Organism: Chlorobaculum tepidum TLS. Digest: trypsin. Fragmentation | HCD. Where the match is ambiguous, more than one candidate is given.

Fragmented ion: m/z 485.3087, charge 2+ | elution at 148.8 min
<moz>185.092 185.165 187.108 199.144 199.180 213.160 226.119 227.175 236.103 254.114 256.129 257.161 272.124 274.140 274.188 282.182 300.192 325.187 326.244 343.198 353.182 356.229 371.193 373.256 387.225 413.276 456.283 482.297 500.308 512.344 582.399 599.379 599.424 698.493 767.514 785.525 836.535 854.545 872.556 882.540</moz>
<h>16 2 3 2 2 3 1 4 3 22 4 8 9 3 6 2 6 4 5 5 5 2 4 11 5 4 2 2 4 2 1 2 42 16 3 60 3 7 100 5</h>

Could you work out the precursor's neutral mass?
968.603 Da, the result of (m/z minus 1.00728) times 2.

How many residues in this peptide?
9 amino acid residues.

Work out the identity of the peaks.
| m/z | ion |
|---|---|
| 274.188 | y2 +VR |
| 373.256 | y3 +V |
| 599.424 | y5 +LL |
| 698.493 | y6 +V |
| 785.525 | y7 +S |
| 872.556 | y8 +S |
| 185.092 | b2 +PS |
| 272.124 | b3 +S |
| 371.193 | b4 +V |
| 257.161 | y2-NH3 |
| 356.229 | y3-NH3 |
| 582.399 | y5-NH3 |
| 767.514 | y7-H2O |
| 854.545 | y8-H2O |
| 254.114 | b3-H2O |
| 353.182 | b4-H2O |
| 343.198 | a4 |
| 185.165 | VL-CO internal |
| 187.108 | SV internal |
| 199.144 | VV internal |
| 199.180 | LL-CO internal |
| 213.160 | VL internal |
| 227.175 | LL internal |
| 256.129 | SSV-H2O internal |
| 274.140 | SSV internal |
| 282.182 | SVL-H2O internal |
| 300.192 | SVL internal |
| 326.244 | VLL internal |
| 387.225 | SSVL internal |
| 413.276 | SVLL internal |

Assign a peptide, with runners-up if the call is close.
{"PSSVLLVVR": "99%"}